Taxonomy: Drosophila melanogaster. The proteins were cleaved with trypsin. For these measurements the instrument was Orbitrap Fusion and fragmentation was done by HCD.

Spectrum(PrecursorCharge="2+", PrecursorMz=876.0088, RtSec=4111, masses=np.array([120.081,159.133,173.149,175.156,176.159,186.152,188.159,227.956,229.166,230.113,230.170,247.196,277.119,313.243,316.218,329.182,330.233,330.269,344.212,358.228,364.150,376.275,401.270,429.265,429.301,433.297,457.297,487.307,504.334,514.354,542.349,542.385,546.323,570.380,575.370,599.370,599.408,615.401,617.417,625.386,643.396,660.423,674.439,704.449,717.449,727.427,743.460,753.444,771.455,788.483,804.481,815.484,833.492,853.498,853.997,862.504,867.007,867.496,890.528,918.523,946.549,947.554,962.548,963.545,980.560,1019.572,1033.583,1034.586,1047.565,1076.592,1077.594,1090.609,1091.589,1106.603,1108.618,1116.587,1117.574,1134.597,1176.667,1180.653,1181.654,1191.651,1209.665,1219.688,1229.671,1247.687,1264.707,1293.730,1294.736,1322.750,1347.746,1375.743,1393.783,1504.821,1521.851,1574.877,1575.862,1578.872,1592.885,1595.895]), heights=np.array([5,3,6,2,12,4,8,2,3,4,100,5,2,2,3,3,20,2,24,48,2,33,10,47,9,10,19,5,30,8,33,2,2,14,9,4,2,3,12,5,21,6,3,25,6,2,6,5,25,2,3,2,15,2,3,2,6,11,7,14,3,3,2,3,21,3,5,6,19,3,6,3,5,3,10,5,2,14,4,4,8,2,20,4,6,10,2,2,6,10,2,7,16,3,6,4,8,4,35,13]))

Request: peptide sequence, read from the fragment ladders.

Converting the precursor at m/z 876.0088 (2+) to neutral mass gives 1750.003 Da.

y series, C-terminal residue first, counted from water plus a proton (19.018):
y1 376.275: +357.257 = K(+229.16)
y2 504.334: +128.059 = Q
y3 617.417: +113.083 = L/I
y4 704.449: +87.032 = S
y5 833.492: +129.043 = E
y6 980.560: +147.068 = F
y7 1108.618: +128.058 = Q
y8 1209.665: +101.047 = T
y9 1322.750: +113.085 = L/I
y10 1393.783: +71.033 = A
Delta mass, final y ion to intact peptide (MH+): 357.23 = Q with the terminal +229.16

b series (read from the N-terminus; start 1.007, a proton):
b1 358.228: +357.221 = Q with the terminal +229.16
b2 429.265: +71.037 = A
b3 542.349: +113.084 = L/I
b4 643.396: +101.047 = T
b5 771.455: +128.059 = Q
b6 918.523: +147.068 = F
b7 1047.565: +129.042 = E
b8 1134.597: +87.032 = S
b9 1247.687: +113.090 = L/I
b10 1375.743: +128.056 = Q
From the last b ion to the whole peptide (MH+ - H2O): 357.26 = K(+229.16)

Peptide matched to the spectrum: (+229.16)-QALTQFESLQK(+229.16), computed mass 1750.003 Da. Note that the steps do not separate L from I.

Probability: 99%
Fragment matches: 376.28 [y1], 504.33 [y2], 617.42 [y3], 704.45 [y4], 833.49 [y5], 980.56 [y6], 1108.62 [y7], 1209.67 [y8], 1322.75 [y9], 1393.78 [y10], 358.23 [b1], 429.27 [b2], 542.35 [b3], 643.40 [b4], 771.46 [b5], 918.52 [b6], 1047.57 [b7], 1134.60 [b8], 1247.69 [b9], 1375.74 [b10], 487.31 [y2-NH3], 599.41 [y3-H2O], 815.48 [y5-H2O], 962.55 [y6-H2O], 1090.61 [y7-H2O], 1091.59 [y7-NH3], 1191.65 [y8-H2O], 625.39 [b4-H2O], 753.44 [b5-H2O], 1116.59 [b8-H2O], 1117.57 [b8-NH3], 1229.67 [b9-H2O], 330.23 [a1], 401.27 [a2], 514.35 [a3], 615.40 [a4], 743.46 [a5], 890.53 [a6], 1019.57 [a7], 1106.60 [a8], 1219.69 [a9], 1347.75 [a10], 867.01 [prec-H2O++], 867.50 [prec-NH3++], 230.11 [internal TQ], 277.12 [internal FE], 329.18 [internal SLQ], 364.15 [internal FES], 120.08 [immonium F], 230.17 [tag ion]